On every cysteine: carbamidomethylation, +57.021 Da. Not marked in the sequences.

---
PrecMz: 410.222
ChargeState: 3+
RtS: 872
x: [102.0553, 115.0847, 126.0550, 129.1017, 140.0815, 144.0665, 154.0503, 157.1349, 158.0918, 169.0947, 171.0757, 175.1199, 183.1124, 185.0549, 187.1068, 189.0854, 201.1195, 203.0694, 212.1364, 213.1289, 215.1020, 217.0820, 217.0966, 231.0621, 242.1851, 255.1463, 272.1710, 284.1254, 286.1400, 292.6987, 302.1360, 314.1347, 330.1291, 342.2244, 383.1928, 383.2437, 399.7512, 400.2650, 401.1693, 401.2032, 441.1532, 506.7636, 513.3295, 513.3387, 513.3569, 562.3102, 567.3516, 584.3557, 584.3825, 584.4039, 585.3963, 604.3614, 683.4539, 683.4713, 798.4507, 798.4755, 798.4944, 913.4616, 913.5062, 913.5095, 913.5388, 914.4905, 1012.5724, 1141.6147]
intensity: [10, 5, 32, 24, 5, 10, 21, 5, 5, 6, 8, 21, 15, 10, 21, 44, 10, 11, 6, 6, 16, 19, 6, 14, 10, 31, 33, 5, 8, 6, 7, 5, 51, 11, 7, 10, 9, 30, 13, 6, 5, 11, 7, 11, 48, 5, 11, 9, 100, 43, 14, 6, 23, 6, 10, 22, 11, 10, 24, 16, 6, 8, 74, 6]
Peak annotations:
| m/z | ion |
|---|---|
| 175.1199 | y1 |
| 272.1710 | y2 |
| 400.2650 | y3 |
| 513.3569 | y4 |
| 584.3825 | y5 |
| 292.6987 | y5++ |
| 683.4539 | y6 |
| 798.4755 | y7 |
| 399.7512 | y7++ |
| 913.5095 | y8 |
| 1012.5724 | y9 |
| 1141.6147 | y10 |
| 217.0820 | b2 |
| 158.0918 | y1-NH3 |
| 255.1463 | y2-NH3 |
| 383.2437 | y3-NH3 |
| 567.3516 | y5-NH3 |
| 562.3102 | y10-H2O++ |
| 189.0854 | a2 |
| 187.1068 | internal VD-CO |
| 215.1020 | internal VD |
| 231.0621 | internal DD |
| 242.1851 | internal LK |
| 286.1400 | internal DVA |
| 330.1291 | internal VDD |
| 102.0553 | immonium E |
Likeliest peptide: SEVDDVALKPR - high
Formula: C52H89N15O19
Calculated mass: 1227.6459 Da
Matched intensity: 61%
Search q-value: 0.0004

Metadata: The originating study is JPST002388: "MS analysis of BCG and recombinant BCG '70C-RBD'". Sauton medium cultures; culture filtrate and cell lysate separated by SDS-PAGE; 40 and 60 kDa bands excised, reduced, alkylated, in-gel trypsin digestion; nanoLC on TripleTOF 5600+ in data-dependent mode. Sample details: organism: Mycobacterium bovis BCG; medium: Sauton medium; extract: SDS-PAGE gel band, in-gel trypsin digest. Protein digestion was performed with trypsin. Tandem mass spectra were obtained on TripleTOF 5600.